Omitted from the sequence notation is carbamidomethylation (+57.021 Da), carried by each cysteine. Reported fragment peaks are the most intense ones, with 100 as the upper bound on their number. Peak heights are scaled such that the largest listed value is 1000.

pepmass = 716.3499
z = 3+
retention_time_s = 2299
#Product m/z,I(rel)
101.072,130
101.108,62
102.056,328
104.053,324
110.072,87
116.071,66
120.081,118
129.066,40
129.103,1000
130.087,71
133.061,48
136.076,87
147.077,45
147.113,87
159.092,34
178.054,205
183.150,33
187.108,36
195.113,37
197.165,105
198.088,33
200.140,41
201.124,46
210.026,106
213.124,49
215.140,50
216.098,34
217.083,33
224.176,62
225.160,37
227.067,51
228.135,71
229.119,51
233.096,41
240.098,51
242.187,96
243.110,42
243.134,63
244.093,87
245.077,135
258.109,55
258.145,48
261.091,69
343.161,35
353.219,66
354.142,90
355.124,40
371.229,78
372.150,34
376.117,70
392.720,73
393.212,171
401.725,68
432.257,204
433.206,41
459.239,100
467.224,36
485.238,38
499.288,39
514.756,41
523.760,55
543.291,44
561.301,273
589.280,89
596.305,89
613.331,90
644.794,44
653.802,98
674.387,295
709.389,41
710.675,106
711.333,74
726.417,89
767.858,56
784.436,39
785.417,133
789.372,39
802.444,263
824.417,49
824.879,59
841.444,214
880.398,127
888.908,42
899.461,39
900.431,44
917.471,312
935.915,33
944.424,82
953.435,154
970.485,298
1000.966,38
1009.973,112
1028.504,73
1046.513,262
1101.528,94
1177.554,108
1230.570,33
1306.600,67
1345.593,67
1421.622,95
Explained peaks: 147.113 -> y1 | 432.257 -> y3 | 561.301 -> y4 | 674.387 -> y5 | 802.444 -> y6 | 401.725 -> y6++ | 917.471 -> y7 | 459.239 -> y7++ | 1046.513 -> y8 | 523.760 -> y8++ | 1177.554 -> y9 | 589.280 -> y9++ | 1306.600 -> y10 | 653.802 -> y10++ | 1421.622 -> y11 | 767.858 -> y12++ | 824.879 -> y13++ | 888.908 -> y14++ | 953.435 -> y15++ | 1009.973 -> y16++ | 242.187 -> b2 | 371.229 -> b3 | 499.288 -> b4 | 613.331 -> b5 | 726.417 -> b6 | 841.444 -> b7 | 970.485 -> b8 | 1101.528 -> b9 | 1230.570 -> b10 | 1345.593 -> b11 | 1000.966 -> b16++ | 129.103 -> y1-H2O | 130.087 -> y1-NH3 | 258.145 -> y2-H2O | 543.291 -> y4-H2O | 784.436 -> y6-H2O | 785.417 -> y6-NH3 | 392.720 -> y6-H2O++ | 393.212 -> y6-NH3++ | 899.461 -> y7-H2O | 1028.504 -> y8-H2O | 514.756 -> y8-H2O++ | 644.794 -> y10-H2O++ | 880.398 -> y14-NH3++ | 944.424 -> y15-H2O++ | 224.176 -> b2-H2O | 225.160 -> b2-NH3 | 353.219 -> b3-H2O | 596.305 -> b5-NH3 | 709.389 -> b6-NH3 | 824.417 -> b7-NH3 | 101.108 -> a1 | 710.675 -> precursor-NH3+++ | 200.140 -> internal NL-CO | 201.124 -> internal LD-CO | 215.140 -> internal LE-CO | 216.098 -> internal DQ-CO | 217.083 -> internal DE-CO | 227.067 -> internal DE-H2O | 228.135 -> internal NL | 229.119 -> internal LD | 233.096 -> internal EM-CO | 240.098 -> internal EQ-H2O | 243.110 -> internal QN | 243.134 -> internal LE | 244.093 -> internal DQ | 245.077 -> internal DE | 258.109 -> internal EQ | 261.091 -> internal EM | 343.161 -> internal NLD | 354.142 -> internal EQN-H2O | 372.150 -> internal EQN | 376.117 -> internal DEM | 485.238 -> internal LEQN | 101.072 -> immonium Q | 102.056 -> immonium E | 104.053 -> immonium M
Suggested sequence: KLEQNLDEMEDQLEREK
Certainty: 99%
Elemental formula: C88H147N25O35S
Theoretical neutral mass: 2146.0212 Da
Mass error: +3.1 ppm
Share of listed intensity explained: 85%
Bonds covered: 15 of 16
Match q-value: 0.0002

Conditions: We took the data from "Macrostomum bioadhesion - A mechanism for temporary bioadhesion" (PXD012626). The sample derives from Macrostomum lignano. The sample: strain: DV1; material: tail tissue; extract: deglycosylated. Digestion of the proteins employed Lys-N. Run on Q Exactive, fragmented with HCD.